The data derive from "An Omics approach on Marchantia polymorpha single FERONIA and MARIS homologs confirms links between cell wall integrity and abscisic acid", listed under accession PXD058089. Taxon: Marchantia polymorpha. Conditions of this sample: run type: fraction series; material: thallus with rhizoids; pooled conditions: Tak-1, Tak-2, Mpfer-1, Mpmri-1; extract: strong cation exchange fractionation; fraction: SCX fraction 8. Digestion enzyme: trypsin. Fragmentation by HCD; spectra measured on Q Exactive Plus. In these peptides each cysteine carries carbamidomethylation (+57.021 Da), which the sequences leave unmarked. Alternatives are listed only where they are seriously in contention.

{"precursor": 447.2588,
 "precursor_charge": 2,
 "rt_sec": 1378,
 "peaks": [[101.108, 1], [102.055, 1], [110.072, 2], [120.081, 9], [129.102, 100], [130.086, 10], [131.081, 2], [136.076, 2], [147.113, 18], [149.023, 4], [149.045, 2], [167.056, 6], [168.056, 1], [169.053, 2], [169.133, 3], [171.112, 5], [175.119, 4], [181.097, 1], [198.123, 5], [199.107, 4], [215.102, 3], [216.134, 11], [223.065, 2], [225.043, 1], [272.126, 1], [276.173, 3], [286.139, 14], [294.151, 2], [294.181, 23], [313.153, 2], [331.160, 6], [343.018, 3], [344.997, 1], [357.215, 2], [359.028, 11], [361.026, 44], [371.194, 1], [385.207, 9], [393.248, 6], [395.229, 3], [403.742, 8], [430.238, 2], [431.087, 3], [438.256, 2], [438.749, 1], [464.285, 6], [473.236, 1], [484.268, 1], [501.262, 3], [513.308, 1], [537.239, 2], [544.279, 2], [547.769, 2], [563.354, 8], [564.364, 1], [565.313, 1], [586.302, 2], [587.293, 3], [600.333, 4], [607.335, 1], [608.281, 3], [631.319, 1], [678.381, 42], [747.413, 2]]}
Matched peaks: 129.102 (y1-H2O); 678.381 (y6); 294.181 (y2); 147.113 (y1); 286.139 (int(DVA)); 216.134 (b2); 130.086 (y1-NH3); 385.207 (int(DVAV)); 120.081 (imm(F)); 403.742 (y7(2+)); 563.354 (y5); 464.285 (y4); 393.248 (y3); 331.160 (b3); 198.123 (b2-H2O); 171.112 (int(VA)); 600.333 (b6); 199.107 (b2-NH3); 215.102 (int(DV)); 395.229 (y7-NH3(2+)); 276.173 (y2-H2O); 501.262 (b5); 313.153 (b3-H2O); 438.256 (precursor-H2O(2+)); 101.108 (imm(K))
What it could be:
1. SKDVAVFK: 99%
Formula: C41H68N10O12 | Theoretical neutral mass: 892.5018 Da | Precursor error: +1.4 ppm | Bond coverage: 7 of 7 | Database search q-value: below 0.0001 | Measured neutral mass: 892.503 Da | Stretches of unproven order: none